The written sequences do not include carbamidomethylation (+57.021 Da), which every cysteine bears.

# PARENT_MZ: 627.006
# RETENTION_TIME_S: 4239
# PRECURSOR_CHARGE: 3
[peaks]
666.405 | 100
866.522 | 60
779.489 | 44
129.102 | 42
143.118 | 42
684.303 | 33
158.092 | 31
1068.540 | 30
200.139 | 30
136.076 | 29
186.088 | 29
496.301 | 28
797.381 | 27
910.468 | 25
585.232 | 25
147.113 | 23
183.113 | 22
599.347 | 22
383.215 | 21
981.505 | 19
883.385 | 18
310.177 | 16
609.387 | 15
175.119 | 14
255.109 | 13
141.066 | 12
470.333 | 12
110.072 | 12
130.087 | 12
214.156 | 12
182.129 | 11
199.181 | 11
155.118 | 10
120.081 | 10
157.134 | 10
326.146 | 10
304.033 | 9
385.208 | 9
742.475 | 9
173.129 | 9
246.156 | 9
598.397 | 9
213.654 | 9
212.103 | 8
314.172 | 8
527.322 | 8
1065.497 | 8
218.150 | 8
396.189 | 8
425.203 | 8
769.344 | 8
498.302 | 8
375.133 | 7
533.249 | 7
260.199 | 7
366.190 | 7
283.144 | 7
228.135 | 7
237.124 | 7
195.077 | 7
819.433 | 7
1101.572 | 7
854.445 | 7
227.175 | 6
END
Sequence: QVADKEDNLSIGLLHAR
ID confidence: very high, 99%
Modified residues: none; Elemental formula: C80H135N25O27; Explained intensity: 37%; Bond coverage: 9 of 16; Precursor neutral mass: 1877.996 Da; Residues the ladder does not order: Q1-V2, A3-L9
Peak identities: 110.072 [immonium H], 158.092 [y1-NH3], 175.119 [y1], 200.139 [a2], 228.135 [b2], 246.156 [y2], 366.190 [y3-NH3], 383.215 [y3], 396.189 [b4-H2O], 496.301 [y4], 609.387 [y5], 666.405 [y6], 769.344 [b7-NH3], 779.489 [y7], 866.522 [y8], 883.385 [b8-NH3]

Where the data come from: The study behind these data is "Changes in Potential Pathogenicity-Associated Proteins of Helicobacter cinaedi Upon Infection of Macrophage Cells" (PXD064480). Sample species: Helicobacter cinaedi CCUG 18818 = ATCC BAA-847. Sample details: strain: ATCC BAA-847. Digestion was done with trypsin. Which instrument? Q Exactive HF.